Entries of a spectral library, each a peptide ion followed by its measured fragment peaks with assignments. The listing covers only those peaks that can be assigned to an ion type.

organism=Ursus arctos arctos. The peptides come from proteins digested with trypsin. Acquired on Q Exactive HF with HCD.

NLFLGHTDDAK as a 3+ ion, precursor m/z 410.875
1. 86.097 : 98 Imm-L/I
2. 87.056 : 10 a1
3. 88.040 : 9 Imm-D
4. 110.072 : 27 Imm-H
5. 120.081 : 100 Imm-F
6. 129.102 : 50 y1-H2O
7. 130.086 : 22 y1-NH3
8. 147.113 : 29 y1
9. 167.092 : 7 y3(2+)
10. 195.088 : 16 internal GH
11. 200.139 : 61 a2
12. 201.123 : 51 y2-NH3
13. 218.150 : 67 y2
14. 233.165 : 39 internal LF-CO
15. 261.159 : 6 internal LF
16. 308.170 : 7 internal LGH
17. 333.175 : 8 y3
18. 343.658 : 13 y6(2+)
19. 363.165 : 6 y7-H2O(2+)
20. 372.169 : 19 y7(2+)
21. 428.711 : 17 y8(2+)
22. 448.197 : 6 y4
23. 469.166 : 10 internal HTDD
24. 502.244 : 9 y9(2+)
25. 549.249 : 27 y5
26. 725.321 : 8 y7-H2O
27. 743.331 : 35 y7
28. 856.409 : 5 y8
Conf.: near certain, 99%